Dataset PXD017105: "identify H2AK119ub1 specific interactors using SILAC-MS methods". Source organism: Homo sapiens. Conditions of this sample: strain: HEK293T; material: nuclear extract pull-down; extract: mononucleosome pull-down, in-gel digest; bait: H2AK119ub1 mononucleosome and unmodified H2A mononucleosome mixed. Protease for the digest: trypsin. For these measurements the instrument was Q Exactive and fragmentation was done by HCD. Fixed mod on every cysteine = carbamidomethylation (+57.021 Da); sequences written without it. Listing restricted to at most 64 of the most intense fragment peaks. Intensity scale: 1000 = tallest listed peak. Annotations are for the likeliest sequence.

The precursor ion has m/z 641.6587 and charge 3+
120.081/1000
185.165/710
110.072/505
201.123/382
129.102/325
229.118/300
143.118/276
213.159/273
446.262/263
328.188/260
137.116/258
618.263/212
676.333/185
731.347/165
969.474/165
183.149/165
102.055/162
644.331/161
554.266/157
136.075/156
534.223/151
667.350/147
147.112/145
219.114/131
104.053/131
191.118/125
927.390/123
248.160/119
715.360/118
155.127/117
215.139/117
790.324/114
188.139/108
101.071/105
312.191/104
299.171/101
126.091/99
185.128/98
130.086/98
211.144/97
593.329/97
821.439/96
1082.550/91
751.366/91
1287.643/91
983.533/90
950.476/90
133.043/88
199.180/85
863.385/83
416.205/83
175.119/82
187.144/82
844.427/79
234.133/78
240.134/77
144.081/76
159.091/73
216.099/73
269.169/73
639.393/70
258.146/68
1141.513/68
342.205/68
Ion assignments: 147.112 y1+, 790.324 y6+, 927.390 y7+, 1141.513 y9+, 676.333 y11++, 213.159 b2+, 328.188 b3+, 129.102 y1-H2O+, 130.086 y1-NH3+, 258.146 y2-NH3+, 644.331 y11-CH4SO++, 185.165 a2+, 312.191 internal PLT, 101.071 immonium Q, 104.053 immonium M, 110.072 immonium H, 133.043 immonium C(cam)
Leading candidate: VLDIMPLTLHACM(+15.99)HQK - 90%
Modifications: oxidation on M13
Molecular formula: C83H139N23O23S3
Theoretical neutral mass: 1921.9576 Da
Error: -1.7 ppm
Backbone bonds with an ion: 7 of 15
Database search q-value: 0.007
From protein: ATP-dependent RNA helicase DDX24 (DDX24, Q9GZR7)
Protein's organism: Homo sapiens